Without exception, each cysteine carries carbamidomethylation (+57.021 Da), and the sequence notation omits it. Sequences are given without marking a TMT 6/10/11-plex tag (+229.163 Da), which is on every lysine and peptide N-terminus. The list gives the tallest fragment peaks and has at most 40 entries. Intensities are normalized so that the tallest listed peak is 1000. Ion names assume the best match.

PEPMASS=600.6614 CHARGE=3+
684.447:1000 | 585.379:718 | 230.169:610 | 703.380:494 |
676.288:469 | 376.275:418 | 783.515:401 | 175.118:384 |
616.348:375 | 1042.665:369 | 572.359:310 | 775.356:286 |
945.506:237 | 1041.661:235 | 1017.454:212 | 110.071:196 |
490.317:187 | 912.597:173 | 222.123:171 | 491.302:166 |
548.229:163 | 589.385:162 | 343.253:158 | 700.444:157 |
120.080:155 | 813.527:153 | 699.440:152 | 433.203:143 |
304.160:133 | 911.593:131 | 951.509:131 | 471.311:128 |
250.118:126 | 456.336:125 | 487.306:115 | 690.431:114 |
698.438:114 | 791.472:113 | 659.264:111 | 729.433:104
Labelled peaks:
175.118  y1
304.160  y2
433.203  y3
548.229  y4
676.288  y5
775.356  y6
1017.454  y8
343.253  b1
456.336  b2
585.379  b3
684.447  b4
783.515  b5
659.264  y5-17
230.169  intact tag
Proposed sequence: ILEVVNQVQDEER
Probability: 99%
PTMs: only the fixed ones | Elemental formula: C74[13C]4H131N20[15N]O27 | Monoisotopic mass: 1798.9628 Da | Mass error: -0.2 ppm | Matched intensity: 49% | Bond coverage: 11 of 12 | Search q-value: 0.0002 | Organism: Felis catus | Measured neutral mass: 1798.962 Da | Order taken from the database: N6-Q7

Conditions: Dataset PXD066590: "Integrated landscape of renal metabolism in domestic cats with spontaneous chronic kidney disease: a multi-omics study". Derived from Felis catus. The sample: material: kidney cortex. Cleaved with trypsin. MS used: Orbitrap Fusion Lumos.